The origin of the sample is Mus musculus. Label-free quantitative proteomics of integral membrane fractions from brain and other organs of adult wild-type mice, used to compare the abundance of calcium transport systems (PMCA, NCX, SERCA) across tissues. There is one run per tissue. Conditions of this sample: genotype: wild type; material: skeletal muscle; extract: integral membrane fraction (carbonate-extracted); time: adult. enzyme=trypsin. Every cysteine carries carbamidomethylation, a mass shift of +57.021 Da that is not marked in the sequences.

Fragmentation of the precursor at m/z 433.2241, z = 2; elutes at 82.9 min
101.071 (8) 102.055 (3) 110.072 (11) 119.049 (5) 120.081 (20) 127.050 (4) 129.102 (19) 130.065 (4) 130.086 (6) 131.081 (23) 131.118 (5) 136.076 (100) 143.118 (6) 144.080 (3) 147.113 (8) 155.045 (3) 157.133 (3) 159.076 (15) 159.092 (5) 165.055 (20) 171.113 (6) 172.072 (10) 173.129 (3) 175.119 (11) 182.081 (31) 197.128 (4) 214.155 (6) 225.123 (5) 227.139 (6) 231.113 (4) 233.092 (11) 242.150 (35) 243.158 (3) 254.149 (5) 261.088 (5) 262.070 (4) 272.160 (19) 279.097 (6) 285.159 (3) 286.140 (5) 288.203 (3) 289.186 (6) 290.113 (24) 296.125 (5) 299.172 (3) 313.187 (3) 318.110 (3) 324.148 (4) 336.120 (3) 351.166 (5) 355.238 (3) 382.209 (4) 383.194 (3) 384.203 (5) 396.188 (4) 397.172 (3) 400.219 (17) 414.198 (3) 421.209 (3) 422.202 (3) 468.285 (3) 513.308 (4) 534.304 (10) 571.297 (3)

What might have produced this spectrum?
SAIQLGNY [near certain, 99%]

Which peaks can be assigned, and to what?
Imm-Q at 101.07 | a2 at 131.08 | Imm-Y at 136.08 | internal LG-CO at 143.12 | b2 at 159.08 | internal LG at 171.11 | internal GN at 172.07 | y1 at 182.08 | internal IQ-CO at 214.16 | internal IQ at 242.15 | b3-H2O at 254.15 | b3 at 272.16 | y2-NH3 at 279.10 | internal LGN at 285.16 | y2 at 296.13 | internal QLG at 299.17 | internal AIQ at 313.19 | y3-NH3 at 336.12 | b4-H2O at 382.21 | b4-NH3 at 383.19 | b4 at 400.22 | b5 at 513.31

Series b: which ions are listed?
b2, b3, b4 and b5.

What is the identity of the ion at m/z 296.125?
m/z 296.125 = y2; the last 2 residues (NY), charge 1+.

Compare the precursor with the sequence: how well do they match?
The deviation from the calculated m/z of 433.2243 is -0.6 ppm.